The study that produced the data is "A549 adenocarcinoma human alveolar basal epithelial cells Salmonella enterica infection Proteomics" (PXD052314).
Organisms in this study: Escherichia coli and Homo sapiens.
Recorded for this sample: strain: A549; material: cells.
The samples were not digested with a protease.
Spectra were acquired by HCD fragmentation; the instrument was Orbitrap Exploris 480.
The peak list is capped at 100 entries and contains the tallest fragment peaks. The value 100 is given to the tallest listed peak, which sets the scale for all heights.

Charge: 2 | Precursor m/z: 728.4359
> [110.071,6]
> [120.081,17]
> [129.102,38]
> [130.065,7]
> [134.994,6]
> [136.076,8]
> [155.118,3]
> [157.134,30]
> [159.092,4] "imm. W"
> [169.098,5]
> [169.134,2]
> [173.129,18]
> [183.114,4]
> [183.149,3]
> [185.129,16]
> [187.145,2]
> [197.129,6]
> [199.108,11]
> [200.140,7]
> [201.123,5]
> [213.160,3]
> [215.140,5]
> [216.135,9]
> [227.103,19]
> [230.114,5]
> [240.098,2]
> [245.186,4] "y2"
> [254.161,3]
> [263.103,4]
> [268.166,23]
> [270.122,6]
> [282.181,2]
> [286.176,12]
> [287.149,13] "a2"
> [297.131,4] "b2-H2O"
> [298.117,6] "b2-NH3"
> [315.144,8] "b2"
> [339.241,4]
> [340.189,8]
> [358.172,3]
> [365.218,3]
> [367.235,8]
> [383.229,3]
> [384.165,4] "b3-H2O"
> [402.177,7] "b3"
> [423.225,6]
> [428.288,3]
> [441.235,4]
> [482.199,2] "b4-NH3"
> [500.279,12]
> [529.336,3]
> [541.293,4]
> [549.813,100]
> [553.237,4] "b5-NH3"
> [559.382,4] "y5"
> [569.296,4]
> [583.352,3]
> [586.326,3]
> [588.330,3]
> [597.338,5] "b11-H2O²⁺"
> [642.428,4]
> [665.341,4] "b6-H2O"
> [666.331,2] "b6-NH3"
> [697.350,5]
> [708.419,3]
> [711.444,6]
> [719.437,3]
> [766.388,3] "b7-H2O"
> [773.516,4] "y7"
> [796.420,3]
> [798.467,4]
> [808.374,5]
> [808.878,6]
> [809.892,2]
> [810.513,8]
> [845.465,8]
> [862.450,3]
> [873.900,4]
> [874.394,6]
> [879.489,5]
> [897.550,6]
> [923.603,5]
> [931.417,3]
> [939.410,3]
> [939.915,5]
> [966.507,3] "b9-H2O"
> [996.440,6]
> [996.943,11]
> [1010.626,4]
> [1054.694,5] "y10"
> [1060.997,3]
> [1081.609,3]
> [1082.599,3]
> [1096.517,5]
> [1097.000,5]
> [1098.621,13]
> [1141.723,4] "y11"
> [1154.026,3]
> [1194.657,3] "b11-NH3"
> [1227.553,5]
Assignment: QWSPALTISKVLL, 0.90
Modifications: none | Formula: C69H114N16O18 | Theoretical neutral mass: 1454.8497 Da | Bond coverage: 5 of 12 | Order taken from the database: Q1-W2, P4-L6, T7-I8, S9-V11